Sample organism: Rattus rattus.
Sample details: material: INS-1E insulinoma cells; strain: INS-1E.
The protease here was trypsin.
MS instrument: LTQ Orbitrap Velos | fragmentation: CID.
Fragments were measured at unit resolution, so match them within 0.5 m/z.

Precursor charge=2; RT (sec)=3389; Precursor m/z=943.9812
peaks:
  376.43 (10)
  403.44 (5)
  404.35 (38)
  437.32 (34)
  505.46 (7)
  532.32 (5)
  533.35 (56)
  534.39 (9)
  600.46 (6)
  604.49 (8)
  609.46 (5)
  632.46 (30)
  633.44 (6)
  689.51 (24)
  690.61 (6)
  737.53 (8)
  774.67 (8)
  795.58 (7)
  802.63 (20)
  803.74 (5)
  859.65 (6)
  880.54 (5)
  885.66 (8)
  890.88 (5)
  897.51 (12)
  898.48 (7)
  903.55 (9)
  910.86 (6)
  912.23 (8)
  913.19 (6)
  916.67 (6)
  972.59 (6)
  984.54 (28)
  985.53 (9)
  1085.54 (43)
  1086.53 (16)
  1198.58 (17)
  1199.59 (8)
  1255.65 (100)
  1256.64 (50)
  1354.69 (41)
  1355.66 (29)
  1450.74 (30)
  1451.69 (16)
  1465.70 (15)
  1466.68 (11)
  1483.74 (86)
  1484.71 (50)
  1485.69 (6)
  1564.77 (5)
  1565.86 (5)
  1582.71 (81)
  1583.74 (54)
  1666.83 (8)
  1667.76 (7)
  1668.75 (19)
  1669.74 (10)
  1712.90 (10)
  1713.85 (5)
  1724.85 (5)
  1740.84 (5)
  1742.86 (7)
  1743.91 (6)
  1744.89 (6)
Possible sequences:
1. [+304.2054]-VEVGLTSC[+57.0215]QGDYVR [confident]
Calculated monoisotopic mass: 1885.9511 Da
Identified fragments:
376.43 a1
404.35 b1
437.32 y3
505.46 a2
533.35 b2
534.39 b2 isotope
604.49 a3
609.46 y5
632.46 b3
633.44 b3 isotope
689.51 b4
690.61 b4 isotope
737.53 y6
774.67 a5
802.63 b5
803.74 b5 isotope
880.54 y7-NH3
885.66 b6-H2O
897.51 y7
898.48 y7 isotope
903.55 b6
972.59 b7-H2O
984.54 y8
985.53 y8 isotope
1085.54 y9
1086.53 y9 isotope
1198.58 y10
1199.59 y10 isotope
1255.65 y11
1256.64 y11 isotope
1354.69 y12
1355.66 y12 isotope
1450.74 b11
1451.69 b11 isotope
1465.70 y13-H2O
1483.74 y13
1484.71 y13 isotope
1712.90 b13
1713.85 b13 isotope